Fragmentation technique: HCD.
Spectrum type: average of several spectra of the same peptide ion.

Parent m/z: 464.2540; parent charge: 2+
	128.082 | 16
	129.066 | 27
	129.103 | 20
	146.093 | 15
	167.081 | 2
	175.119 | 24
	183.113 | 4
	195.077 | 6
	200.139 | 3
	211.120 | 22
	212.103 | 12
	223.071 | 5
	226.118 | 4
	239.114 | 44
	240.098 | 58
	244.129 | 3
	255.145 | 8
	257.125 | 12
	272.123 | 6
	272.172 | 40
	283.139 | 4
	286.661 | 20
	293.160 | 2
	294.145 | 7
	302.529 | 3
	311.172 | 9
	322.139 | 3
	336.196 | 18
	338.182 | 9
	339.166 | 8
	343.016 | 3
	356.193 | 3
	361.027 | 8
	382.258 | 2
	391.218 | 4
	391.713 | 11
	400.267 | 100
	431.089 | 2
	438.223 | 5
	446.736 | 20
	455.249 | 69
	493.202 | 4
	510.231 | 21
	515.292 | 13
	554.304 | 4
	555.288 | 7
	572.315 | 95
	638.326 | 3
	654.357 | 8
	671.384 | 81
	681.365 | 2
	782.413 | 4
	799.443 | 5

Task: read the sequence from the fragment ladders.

The precursor sits at m/z 464.2540 with charge 2+, so the neutral mass is 926.493 Da.

y series from the C-terminal end, starting value H2O + H+ (19.018):
y1 175.119: +156.101 = R
y2 272.172: +97.053 = P
y3 400.267: +128.095 = K
y4 515.292: +115.025 = D
y5 572.315: +57.023 = G
y6 671.384: +99.069 = V
y7 799.443: +128.059 = Q
Last y -> MH+ (whole peptide): 128.06 = Q

The b ions, taken from the N-terminus, build up from a proton (1.007):
b2 257.125: +256.118 = a mass that would fit Q + Q
b3 356.193: +99.068 = V

We match the spectrum to QQVGDKPR, calculated mass 926.493 Da.

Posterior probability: 0.99
Peak assignments:
175.119 → y1
239.114 → b2-H2O
240.098 → b2-NH3
244.129 → int DK
255.145 → y2-NH3
257.125 → b2
272.123 → int VGD
272.172 → y2
286.661 → y5²⁺
336.196 → y6²⁺
338.182 → b3-H2O
339.166 → b3-NH3
356.193 → b3
382.258 → y3-H2O
391.218 → y7-H2O²⁺
391.713 → y7-NH3²⁺
400.267 → y3
455.249 → precursor-H2O²⁺
510.231 → b5-H2O
515.292 → y4
554.304 → y5-H2O
555.288 → y5-NH3
572.315 → y5
638.326 → b6-H2O
654.357 → y6-NH3
671.384 → y6
782.413 → y7-NH3
799.443 → y7